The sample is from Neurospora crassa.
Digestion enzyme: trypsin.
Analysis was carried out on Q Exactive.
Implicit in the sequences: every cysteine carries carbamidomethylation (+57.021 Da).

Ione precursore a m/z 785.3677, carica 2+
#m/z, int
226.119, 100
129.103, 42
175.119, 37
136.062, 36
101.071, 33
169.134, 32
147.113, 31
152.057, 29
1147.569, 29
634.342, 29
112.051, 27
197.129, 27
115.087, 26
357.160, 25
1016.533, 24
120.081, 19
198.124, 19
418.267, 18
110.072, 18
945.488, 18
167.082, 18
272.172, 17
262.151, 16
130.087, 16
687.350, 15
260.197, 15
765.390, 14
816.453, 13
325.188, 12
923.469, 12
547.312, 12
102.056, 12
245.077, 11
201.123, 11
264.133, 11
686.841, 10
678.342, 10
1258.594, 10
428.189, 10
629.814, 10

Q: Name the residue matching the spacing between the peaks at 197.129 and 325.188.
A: The observed gap, 128.059, agrees with the residue mass of glutamine (Q), 128.059.

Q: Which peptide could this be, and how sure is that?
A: VPQMAES(ph)ISEGTLK, very strong, 98%

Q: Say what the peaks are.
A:
mz,ion
129.103,y1-H2O
101.071,immonium Q
169.134,a2
147.113,y1
1147.569,y11-H3PO4
634.342,y6
197.129,b2
357.160,int. PQM
1016.533,y10-H3PO4
418.267,y4
945.488,y9-H3PO4
130.087,y1-NH3
260.197,y2
816.453,y8-H3PO4
325.188,b3
547.312,y5
102.056,immonium E
686.841,y13-H3PO4^2

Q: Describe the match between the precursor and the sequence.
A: Computed m/z 785.3651, giving +3.3 ppm error.

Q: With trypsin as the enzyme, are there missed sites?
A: Missed sites: 0.